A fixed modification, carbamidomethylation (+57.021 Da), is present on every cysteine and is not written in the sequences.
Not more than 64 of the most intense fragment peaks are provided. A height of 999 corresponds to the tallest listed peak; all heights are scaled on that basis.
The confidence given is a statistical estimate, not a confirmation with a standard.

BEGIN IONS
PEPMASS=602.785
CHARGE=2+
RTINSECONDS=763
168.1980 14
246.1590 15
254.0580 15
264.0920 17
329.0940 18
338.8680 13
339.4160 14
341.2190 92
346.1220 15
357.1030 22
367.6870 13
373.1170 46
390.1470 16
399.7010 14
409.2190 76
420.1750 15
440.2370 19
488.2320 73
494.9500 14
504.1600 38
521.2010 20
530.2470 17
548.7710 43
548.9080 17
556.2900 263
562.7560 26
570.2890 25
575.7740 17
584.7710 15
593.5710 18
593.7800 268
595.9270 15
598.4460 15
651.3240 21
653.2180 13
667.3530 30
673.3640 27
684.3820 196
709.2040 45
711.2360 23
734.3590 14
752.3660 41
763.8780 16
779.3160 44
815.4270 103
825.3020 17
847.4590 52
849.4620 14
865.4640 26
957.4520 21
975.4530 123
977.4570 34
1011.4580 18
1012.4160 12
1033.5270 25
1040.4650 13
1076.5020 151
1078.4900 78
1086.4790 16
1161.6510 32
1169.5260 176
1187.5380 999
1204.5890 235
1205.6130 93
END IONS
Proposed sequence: QTCMKFYAR (confidence 0.99)
Modifications: only the fixed ones; Chemical formula: C52H81N15O14S2; Cleavages seen: 7 of 8; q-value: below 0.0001; Protein match: Clusterin (CLU, P10909); Protein's organism: Homo sapiens; Observed mass: 1203.555 Da; Residues whose order the peaks leave open: A8-R9
Interpreted peaks:
y2+ 246.1590
b3-NH3+ 373.1170
b3+ 390.1470
y6-NH3++ 399.7010
y3+ 409.2190
internal CMK 420.1750
y7++ 488.2320
b4-NH3+ 504.1600
y8-NH3++ 530.2470
y4+ 556.2900
precursor-H2O++ 593.7800
y5-NH3+ 667.3530
y5+ 684.3820
b6-NH3+ 779.3160
y6+ 815.4270
y7+ 975.4530
y8+ 1076.5020

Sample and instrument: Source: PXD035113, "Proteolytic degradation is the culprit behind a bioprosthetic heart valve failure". The origin of the sample is Homo sapiens. The study asks which factors drive structural valve deterioration of bioprosthetic heart valves fixed with ethylene glycol diglycidyl ether (EGDE) instead of glutaraldehyde. Proteomes of EGDE-treated bioprosthetic valves explanted because of structural valve deterioration were compared with native aortic valves excised for calcific aortic valve disease. Proteolytic enzyme: trypsin. The instrument was maXis.